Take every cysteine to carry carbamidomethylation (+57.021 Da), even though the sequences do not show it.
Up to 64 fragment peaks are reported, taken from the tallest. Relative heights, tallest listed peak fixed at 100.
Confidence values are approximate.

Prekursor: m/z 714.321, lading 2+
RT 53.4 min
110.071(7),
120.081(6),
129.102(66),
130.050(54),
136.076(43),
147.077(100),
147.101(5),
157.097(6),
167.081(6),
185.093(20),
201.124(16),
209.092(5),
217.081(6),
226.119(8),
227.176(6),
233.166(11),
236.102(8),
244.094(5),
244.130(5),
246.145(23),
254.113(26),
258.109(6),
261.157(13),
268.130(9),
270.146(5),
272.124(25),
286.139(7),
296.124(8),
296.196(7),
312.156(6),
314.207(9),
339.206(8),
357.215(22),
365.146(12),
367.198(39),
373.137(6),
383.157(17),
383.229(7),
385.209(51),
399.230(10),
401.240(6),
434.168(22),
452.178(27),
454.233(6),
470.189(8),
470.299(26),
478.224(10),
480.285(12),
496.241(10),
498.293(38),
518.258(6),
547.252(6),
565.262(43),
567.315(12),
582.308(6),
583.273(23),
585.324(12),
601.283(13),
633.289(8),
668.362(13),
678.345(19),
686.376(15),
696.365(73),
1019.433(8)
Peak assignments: [(147.077, "y1"), (246.145, "y2"), (261.157, "b2"), (633.289, "b5"), (1019.433, "b8"), (130.050, "y1-NH3"), (233.166, "a2"), (373.137, "internal ENE"), (120.081, "immonium F"), (136.076, "immonium Y")]
Best match: FIENEEQEYVQ
Estimated confidence: confident, 99%
PTMs: none
Formula: C63H90N14O24
Calculated monoisotopic mass: 1426.6252 Da
Explained intensity: 24%
Backbone bonds with an ion: 5 of 10
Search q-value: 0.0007
Species: Homo sapiens
Neutral mass: 1426.627 Da
Residues whose order the peaks leave open: F1-I2, E3-E5, E6-E8

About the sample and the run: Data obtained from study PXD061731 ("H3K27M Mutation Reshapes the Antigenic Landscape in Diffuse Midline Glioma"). Biological source: Homo sapiens. Cell pellets lysed in CHAPS buffer; HLA-I complexes immunoprecipitated with W6/32 on magnetic protein A beads; acid elution, C18 cleanup, stepwise acetonitrile fractions pooled into three pools; nanoLC C18 90-min gradient, Orbitrap Exploris 480 DDA, HCD. Sample conditions: strain: BT245; material: cells; genotype: H3K27M knockout (mutant H3F3A allele disrupted); health: diffuse midline glioma, H3K27-altered; treatment: untreated; medium: tumour stem medium; extract: HLA class I immunoprecipitation (W6/32). Protease treatment was omitted before the peptides were measured. Instrument = Orbitrap Exploris 480; fragmentation = HCD.